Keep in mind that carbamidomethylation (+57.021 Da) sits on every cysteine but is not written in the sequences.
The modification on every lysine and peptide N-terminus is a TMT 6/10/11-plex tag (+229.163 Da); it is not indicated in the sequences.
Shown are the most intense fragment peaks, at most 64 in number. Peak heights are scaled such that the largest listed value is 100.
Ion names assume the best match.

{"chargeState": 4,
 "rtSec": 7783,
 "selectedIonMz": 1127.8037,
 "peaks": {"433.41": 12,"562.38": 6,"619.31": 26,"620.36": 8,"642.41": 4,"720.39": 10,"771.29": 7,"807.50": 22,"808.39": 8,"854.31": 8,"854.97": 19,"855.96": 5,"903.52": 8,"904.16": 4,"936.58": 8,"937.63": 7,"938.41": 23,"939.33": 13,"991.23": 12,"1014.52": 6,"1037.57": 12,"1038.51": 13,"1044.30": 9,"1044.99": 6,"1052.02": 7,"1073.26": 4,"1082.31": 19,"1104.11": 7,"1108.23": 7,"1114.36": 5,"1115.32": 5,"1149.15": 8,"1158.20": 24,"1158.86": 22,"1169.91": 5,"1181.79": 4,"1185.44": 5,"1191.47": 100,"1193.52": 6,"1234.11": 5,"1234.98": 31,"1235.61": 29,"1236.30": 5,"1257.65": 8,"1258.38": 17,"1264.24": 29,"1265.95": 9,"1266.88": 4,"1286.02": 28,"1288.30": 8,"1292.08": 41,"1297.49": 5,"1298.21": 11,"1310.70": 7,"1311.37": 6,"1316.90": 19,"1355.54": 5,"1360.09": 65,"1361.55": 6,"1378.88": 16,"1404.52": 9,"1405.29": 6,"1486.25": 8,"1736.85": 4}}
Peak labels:
433.41  y2
562.38  y3
619.31  y4
620.36  y4 13C
642.41  b9²⁺
720.39  y5
807.50  y6
808.39  y6 13C
938.41  y7
939.33  y7 13C
991.23  b23³⁺
1037.57  y8
1044.30  b24³⁺
1082.31  b25³⁺
1104.11  b17²⁺
1158.20  b27³⁺
1234.98  b29³⁺
1378.88  y11
1404.52  b22²⁺
Candidate sequences:
1. VIMNRPTIEAHSEPCEIEENEVYCLDIVMSTGEGK | 0.90
Modifications: only the fixed ones; Calculated monoisotopic mass: 4507.1785 Da; Precursor mass error: +1.6 ppm; Bonds covered: 13 of 34; Taxon: Paratrimastix pyriformis; Measured neutral mass: 4507.186 Da; Residues the ladder does not order: V1-E9, A10-I17, E18-V22, D26-I27, G34-K35

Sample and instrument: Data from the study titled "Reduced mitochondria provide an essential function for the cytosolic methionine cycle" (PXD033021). Source species: Paratrimastix pyriformis. Cleavage enzyme: trypsin. Instrument: Orbitrap Fusion; fragmentation: CID. MS2 resolution: low (0.5 m/z tolerance).